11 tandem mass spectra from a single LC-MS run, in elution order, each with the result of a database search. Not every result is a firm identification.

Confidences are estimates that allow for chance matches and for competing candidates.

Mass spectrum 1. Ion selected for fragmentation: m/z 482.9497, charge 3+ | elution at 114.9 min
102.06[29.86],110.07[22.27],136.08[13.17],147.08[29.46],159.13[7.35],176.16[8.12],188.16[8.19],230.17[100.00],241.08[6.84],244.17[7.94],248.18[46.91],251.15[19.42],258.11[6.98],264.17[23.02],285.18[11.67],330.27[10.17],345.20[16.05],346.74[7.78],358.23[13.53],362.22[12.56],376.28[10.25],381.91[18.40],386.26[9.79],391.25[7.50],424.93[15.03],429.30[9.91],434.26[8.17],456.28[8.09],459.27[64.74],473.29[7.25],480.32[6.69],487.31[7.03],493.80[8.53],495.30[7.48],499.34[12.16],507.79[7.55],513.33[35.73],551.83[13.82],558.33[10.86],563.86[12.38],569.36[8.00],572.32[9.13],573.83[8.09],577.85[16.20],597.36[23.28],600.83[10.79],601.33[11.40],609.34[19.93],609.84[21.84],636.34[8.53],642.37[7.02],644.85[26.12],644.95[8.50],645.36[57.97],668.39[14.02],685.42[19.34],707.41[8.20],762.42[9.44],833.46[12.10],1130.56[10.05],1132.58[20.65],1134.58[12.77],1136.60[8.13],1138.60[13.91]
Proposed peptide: (+229.16)-DRIAK(+229.16)EEGA
How sure: 0.65
Other candidates: n/a
Assignments:
102.06: E immonium
147.08: y2
230.17: tag ion
251.15: b2^2+
258.11: y3-18
345.20: b1
513.33: b5-17^2+
551.83: y8^2+
577.85: b6-17^2+
597.36: b3-17
668.39: b4-17
685.42: b4
762.42: y5
833.46: y6

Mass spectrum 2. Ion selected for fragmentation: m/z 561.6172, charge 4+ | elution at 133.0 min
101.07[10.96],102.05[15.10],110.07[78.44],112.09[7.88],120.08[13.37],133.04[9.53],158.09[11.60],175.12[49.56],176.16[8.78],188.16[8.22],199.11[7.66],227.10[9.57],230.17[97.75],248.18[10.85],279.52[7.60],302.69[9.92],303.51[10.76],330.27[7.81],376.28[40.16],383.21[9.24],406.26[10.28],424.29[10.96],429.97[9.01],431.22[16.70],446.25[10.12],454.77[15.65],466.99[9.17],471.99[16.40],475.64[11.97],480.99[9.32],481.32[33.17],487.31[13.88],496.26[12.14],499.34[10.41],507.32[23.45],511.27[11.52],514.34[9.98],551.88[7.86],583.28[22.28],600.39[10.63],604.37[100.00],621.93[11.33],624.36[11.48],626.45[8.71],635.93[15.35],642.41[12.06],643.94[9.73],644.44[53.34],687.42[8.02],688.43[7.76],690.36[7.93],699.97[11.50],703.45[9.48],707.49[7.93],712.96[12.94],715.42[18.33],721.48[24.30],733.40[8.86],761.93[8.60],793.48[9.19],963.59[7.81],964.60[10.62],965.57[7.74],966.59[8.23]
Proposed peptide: no confident match

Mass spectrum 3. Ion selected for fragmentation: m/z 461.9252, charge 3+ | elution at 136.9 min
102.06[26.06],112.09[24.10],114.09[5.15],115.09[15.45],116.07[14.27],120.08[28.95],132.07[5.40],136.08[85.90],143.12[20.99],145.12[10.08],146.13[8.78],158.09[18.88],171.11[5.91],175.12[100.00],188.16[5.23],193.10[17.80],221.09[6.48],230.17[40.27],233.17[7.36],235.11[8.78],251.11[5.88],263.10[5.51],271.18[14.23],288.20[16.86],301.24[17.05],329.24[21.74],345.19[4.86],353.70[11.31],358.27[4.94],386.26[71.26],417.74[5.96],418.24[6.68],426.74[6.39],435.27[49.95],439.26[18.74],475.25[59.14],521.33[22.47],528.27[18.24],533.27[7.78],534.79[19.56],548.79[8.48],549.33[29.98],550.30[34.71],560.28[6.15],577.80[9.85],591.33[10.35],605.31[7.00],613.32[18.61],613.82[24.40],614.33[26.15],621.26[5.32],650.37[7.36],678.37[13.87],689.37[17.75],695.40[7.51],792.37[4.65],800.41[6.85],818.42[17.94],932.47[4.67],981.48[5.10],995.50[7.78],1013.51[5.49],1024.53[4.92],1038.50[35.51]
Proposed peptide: (+229.16)-VGYERDFLR
How sure: 0.99
Other candidates: n/a
Cleavages seen: 8 of 8
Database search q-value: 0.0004
Protein match: Luc7-like protein 3 (Luc7l3, Q5SUF2)
Protein's organism: Mus musculus
Assignments:
102.06: E immonium
112.09: R-17 immonium
120.08: F immonium
136.08: Y immonium
158.09: y1-17
175.12: y1
193.10: int GY-28
221.09: int GY
230.17: tag ion
235.11: int DF-28
263.10: int DF
271.18: y2-17
288.20: y2
301.24: a1
329.24: b1
345.19: y5-17^2+
353.70: y5^2+
358.27: a2
386.26: b2
417.74: b5^2+
418.24: y3-17
435.27: y3
475.25: b6^2+
521.33: a3
528.27: y8^2+
533.27: y4-17
548.79: b7^2+
549.33: b3
550.30: y4
650.37: a4
678.37: b4
689.37: y5-17
818.42: y6-17
932.47: b6-17
981.48: y7-17
1038.50: y8-17

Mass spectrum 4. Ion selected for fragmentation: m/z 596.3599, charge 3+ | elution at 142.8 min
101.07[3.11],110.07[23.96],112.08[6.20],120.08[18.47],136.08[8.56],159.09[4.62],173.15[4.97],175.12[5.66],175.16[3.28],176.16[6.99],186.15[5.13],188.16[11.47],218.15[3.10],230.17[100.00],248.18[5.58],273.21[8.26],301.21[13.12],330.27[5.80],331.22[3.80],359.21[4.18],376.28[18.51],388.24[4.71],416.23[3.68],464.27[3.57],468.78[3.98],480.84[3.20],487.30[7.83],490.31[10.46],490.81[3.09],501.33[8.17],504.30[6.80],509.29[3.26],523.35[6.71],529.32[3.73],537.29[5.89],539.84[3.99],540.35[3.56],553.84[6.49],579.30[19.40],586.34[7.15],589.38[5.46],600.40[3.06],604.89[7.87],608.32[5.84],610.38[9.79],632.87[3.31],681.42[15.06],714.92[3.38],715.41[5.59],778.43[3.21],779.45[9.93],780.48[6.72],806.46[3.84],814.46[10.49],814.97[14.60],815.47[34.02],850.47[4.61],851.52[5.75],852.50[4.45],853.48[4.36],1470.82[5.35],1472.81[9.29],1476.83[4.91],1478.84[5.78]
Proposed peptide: (+229.16)-AYDK(+229.16)AVASFK(+229.16)
How sure: 0.99
Other candidates: n/a
Cleavages seen: 9 of 9
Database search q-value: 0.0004
Assignments:
120.08: F immonium
136.08: Y immonium
230.17: tag ion
273.21: a1
301.21: b1
376.28: y1
464.27: b2
468.78: b4^2+
504.30: b5^2+
523.35: y2
553.84: b6^2+
579.30: b3
604.89: y7^2+
610.38: y3
632.87: b8^2+
681.42: y4
780.48: y5
851.52: y6

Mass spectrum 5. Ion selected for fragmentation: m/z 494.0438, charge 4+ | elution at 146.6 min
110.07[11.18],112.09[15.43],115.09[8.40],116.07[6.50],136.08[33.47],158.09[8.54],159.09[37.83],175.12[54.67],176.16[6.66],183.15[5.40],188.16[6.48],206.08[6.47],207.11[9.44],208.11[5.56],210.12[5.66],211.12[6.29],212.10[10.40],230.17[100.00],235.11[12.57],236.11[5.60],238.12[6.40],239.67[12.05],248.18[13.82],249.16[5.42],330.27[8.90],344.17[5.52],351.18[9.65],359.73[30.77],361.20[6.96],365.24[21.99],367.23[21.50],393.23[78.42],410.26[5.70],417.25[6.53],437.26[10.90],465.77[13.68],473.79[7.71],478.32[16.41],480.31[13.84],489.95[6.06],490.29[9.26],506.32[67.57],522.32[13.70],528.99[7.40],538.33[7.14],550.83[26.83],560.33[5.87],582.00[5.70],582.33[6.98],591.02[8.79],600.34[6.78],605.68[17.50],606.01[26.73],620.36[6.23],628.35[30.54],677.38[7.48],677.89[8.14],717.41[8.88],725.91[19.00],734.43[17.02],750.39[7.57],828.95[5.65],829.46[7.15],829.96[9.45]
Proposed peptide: (+229.16)-YIPNRGPLDK(+229.16)WR
How sure: 0.99
Other candidates: n/a
Cleavages seen: 10 of 11
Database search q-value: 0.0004
Assignments:
112.09: R-17 immonium
136.08: Y immonium
158.09: y1-17
159.09: W immonium
175.12: y1
212.10: int PN
230.17: tag ion
344.17: y2-17
359.73: y3^2+
361.20: y2
365.24: a1
393.23: b1
417.25: y4^2+
437.26: b5^2+
465.77: b6^2+
473.79: y5^2+
478.32: a2
489.95: y10^3+
490.29: y10^3+ isotope
506.32: b2
522.32: y6^2+
538.33: b10^3+
550.83: y7^2+
620.36: y8-17^2+
628.35: b9^2+
677.38: y9-17^2+
677.89: y9-17^2+ isotope
717.41: b4
725.91: y10-17^2+
734.43: y10^2+

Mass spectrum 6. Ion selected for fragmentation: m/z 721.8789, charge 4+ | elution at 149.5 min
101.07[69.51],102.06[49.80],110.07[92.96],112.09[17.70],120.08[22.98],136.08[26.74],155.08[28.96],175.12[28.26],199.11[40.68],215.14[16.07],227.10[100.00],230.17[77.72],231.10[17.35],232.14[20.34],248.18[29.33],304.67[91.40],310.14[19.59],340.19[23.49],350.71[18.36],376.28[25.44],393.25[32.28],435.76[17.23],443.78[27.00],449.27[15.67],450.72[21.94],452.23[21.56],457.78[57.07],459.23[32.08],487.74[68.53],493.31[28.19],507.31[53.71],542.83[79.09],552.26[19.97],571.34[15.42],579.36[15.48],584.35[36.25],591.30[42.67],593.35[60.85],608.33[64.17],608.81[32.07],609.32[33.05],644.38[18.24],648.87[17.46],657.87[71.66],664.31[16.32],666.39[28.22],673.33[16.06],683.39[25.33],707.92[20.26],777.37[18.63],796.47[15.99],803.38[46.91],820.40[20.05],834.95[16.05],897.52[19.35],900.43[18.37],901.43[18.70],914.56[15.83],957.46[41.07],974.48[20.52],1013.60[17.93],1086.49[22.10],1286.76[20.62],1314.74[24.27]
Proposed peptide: (+229.16)-RWQLTVATEQPELEGPPDGYRGR
How sure: 0.99
Other candidates: n/a
Cleavages seen: 15 of 22
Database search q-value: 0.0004
Protein match: Nucleolar RNA helicase 2 (Ddx21, Q9JIK5)
Protein's organism: Mus musculus
Assignments:
101.07: Q immonium
102.06: E immonium
112.09: R-17 immonium
136.08: Y immonium
155.08: int GP
175.12: y1
199.11: int PE-28
215.14: int LT
227.10: int PE
230.17: tag ion
231.10: int TE
232.14: y2
304.67: y5^2+
310.14: int PPD
340.19: int PEL
350.71: b3^2+
450.72: y8-17^2+
457.78: b5^2+
459.23: y8^2+
487.74: y9^2+
507.31: b6^2+
542.83: b7^2+
552.26: y10^2+
584.35: b8-18^2+
591.30: y5-17
593.35: b8^2+
608.33: y5
608.81: y11^2+
648.87: b9-18^2+
657.87: b9^2+
673.33: y12^2+
683.39: b3-17
777.37: y14-17^2+
796.47: b4-17
803.38: y7-17
820.40: y7
834.95: b12^2+
897.52: b5-17
900.43: y8-17
901.43: y8-17 isotope
957.46: y9-17
974.48: y9
1013.60: b6
1086.49: y10-17
1314.74: b9

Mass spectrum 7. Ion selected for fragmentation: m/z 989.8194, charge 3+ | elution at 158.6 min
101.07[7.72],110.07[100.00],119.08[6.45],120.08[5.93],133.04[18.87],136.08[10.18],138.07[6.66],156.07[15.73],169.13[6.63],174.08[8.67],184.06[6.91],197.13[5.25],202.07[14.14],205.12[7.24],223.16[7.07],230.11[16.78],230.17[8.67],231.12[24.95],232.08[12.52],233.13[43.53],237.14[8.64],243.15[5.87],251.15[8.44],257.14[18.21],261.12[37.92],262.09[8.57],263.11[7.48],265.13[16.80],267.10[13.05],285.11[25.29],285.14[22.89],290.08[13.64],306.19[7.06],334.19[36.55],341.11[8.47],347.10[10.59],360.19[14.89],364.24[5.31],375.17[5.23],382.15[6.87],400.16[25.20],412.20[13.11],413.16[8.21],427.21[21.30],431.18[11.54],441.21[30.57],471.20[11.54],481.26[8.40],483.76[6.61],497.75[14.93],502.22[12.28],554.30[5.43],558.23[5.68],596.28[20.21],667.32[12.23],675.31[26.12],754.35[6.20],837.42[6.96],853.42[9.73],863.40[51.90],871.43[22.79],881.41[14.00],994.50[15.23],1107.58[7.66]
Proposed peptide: no peptide assigned

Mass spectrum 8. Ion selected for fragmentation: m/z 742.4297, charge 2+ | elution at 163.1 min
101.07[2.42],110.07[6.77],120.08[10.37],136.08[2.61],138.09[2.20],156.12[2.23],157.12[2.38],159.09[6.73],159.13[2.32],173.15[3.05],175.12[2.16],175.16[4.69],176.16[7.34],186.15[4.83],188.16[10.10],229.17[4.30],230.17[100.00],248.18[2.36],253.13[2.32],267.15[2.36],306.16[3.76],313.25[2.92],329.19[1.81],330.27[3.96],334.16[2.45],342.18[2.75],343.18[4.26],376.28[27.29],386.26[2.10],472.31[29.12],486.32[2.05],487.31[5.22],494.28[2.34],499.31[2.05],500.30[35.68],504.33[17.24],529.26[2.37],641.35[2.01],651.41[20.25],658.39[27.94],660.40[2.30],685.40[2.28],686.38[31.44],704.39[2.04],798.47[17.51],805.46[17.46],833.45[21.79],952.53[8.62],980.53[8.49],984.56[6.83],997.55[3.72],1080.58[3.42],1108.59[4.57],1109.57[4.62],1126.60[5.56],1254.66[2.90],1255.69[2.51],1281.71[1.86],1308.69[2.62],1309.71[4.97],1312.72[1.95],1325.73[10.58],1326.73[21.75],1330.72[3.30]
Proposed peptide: not identified

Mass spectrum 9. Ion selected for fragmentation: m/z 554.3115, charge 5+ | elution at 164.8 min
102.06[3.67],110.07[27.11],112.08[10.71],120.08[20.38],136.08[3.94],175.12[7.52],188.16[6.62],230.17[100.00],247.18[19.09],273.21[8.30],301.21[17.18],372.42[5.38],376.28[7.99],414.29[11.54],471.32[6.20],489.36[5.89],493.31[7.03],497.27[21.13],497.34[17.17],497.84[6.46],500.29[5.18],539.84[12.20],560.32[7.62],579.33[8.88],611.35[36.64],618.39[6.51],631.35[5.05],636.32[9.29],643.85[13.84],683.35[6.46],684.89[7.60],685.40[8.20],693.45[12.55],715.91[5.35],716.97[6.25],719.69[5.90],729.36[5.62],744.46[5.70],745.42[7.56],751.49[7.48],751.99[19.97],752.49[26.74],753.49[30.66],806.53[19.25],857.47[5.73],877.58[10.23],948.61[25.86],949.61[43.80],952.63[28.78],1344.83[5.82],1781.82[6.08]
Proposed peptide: (+229.16)-GFSDK(+229.16)LDFLEGDQK(+229.16)PVER
How sure: 0.90
Other candidates: n/a
Cleavages seen: 8 of 17
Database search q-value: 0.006
Protein match: Probable rRNA-processing protein EBP2 (Ebna1bp2, Q9D903)
Protein's organism: Mus musculus
Assignments:
102.06: E immonium
120.08: F immonium
175.12: y1
230.17: tag ion
493.31: y6^2+
500.29: y4
579.33: y8^2+
611.35: b7^2+
636.32: b4
643.85: y9^2+
684.89: b8^2+

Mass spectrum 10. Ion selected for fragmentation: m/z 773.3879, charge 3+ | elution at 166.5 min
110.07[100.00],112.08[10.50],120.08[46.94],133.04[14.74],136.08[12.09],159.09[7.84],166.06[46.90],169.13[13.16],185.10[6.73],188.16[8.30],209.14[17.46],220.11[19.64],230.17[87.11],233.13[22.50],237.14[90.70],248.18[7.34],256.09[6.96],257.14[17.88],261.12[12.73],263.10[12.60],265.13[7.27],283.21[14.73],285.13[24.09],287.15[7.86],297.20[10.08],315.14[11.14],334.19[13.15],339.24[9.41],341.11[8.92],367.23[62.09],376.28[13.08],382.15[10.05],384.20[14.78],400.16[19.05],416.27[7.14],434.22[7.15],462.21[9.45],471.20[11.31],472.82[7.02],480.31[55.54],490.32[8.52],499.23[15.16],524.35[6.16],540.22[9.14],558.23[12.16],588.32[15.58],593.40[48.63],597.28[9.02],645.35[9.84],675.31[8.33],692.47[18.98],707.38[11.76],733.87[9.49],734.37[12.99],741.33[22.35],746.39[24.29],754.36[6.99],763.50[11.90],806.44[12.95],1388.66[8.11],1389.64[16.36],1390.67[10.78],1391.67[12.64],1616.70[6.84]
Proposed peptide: not identified

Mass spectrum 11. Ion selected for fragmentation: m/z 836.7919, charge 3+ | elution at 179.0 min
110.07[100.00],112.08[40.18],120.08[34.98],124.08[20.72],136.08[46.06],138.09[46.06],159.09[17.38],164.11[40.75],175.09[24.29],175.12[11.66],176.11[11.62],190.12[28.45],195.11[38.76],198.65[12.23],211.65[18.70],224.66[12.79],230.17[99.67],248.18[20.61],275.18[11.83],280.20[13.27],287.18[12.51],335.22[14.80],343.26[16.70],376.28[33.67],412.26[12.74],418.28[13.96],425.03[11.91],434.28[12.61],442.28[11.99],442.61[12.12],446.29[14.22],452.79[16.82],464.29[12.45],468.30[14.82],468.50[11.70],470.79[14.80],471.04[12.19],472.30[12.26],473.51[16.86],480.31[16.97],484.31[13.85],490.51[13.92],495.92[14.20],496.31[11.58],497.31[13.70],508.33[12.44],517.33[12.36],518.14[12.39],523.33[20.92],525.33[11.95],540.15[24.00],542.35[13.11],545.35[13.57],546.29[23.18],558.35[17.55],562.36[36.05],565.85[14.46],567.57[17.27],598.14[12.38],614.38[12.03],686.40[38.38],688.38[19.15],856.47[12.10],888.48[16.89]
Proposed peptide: not identified

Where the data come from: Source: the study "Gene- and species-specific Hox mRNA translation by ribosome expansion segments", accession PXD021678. The biological material was derived from Mus musculus. The study asks how a stem-loop in the 5' UTR of mouse Hoxa9 mRNA recruits ribosomes through rRNA expansion segment ES9S. RNA-protein complexes were pulled down with 4xS1m-aptamer fusion RNAs (Hoxa9 elements P3 and P4 in C3H/10T1/2 cell lysate; Hoxa9 IRES180 and an unrelated viral IRES in E11.5 embryo lysate) against an aptamer-only control, and quantified by TMT 6plex. 4xS1m aptamer RNA affinity pulldown from cryomilled lysates, RNase A elution, reduction/alkylation, trypsin digestion, C18 desalting, TMT 6plex labelling; nano-UPLC C18 180 min gradient, Orbitrap Elite data-dependent top-15 HCD. Sample details: strain: C3H/10T1/2; material: cell lysate; extract: 4xS1m aptamer RNA pulldown, RNase A eluate. enzyme=trypsin. Measured on LTQ Orbitrap Elite (HCD).